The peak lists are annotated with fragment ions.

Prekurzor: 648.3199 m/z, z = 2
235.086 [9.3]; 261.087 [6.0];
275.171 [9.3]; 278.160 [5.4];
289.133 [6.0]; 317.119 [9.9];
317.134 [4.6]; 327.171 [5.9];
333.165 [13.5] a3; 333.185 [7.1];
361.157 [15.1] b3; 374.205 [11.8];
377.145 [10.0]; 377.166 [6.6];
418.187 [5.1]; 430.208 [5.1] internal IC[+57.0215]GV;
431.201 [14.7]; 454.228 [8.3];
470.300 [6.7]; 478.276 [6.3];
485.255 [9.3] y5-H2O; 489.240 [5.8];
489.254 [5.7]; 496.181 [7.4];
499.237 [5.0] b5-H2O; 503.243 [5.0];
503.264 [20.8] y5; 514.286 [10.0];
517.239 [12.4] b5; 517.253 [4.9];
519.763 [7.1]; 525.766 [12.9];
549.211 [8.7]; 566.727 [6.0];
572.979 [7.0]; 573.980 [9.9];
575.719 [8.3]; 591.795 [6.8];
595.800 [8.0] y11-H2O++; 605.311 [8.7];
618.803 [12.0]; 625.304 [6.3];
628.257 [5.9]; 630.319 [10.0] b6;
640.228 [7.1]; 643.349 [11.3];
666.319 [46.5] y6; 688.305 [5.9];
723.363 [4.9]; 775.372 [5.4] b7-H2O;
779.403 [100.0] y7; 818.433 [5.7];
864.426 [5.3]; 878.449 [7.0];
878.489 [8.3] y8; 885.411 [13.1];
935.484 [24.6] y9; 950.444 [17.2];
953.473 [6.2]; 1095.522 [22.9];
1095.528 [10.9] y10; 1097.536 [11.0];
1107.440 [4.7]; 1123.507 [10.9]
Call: SIC[+57.0215]GVIYEGAAR (0.99)
Modifications: carbamidomethylation on C3 | Elemental formula: C55H90N16O18S | Calculated monoisotopic mass: 1294.6340 Da | Bond coverage: 6 of 11 | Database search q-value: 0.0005 | Organism: Caulobacter vibrioides | Stretches of unproven order: S1-I2, E8-R12

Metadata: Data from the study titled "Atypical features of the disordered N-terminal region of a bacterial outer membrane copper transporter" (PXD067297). organism=Caulobacter vibrioides NA1000. Sample details: strain: NA1000; medium: PYE. Proteins were cut into peptides with trypsin. Instrument | timsTOF Pro.